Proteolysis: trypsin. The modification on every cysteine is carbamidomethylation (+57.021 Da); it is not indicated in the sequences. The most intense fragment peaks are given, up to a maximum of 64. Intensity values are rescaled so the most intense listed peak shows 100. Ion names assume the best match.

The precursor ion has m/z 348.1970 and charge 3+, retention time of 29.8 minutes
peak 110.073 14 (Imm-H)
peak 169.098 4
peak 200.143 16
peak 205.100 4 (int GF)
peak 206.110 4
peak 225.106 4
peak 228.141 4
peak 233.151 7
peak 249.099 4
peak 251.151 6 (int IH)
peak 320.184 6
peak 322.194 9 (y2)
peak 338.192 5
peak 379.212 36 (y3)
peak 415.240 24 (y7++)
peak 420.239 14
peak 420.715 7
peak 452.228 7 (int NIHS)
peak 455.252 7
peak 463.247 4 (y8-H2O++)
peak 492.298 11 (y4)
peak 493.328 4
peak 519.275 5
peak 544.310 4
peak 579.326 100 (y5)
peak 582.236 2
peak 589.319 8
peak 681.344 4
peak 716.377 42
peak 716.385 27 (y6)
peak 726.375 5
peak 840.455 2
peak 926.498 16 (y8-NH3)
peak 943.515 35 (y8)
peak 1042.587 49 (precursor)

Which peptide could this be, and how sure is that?
* VNIHSIGFR (0.99)

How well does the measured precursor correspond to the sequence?
By calculation the m/z is 348.1979, which means an error of -2.7 ppm.

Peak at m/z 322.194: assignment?
For m/z 322.194, the assignment is y2: the last 2 residues (FR), charge 1+.

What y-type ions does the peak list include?
y2, y3, y4, y5, y6, y7 and y8.

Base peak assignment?
The ion y5 gives the peak at m/z 579.326; it corresponds to the last 5 residues (SIGFR), charge 1+.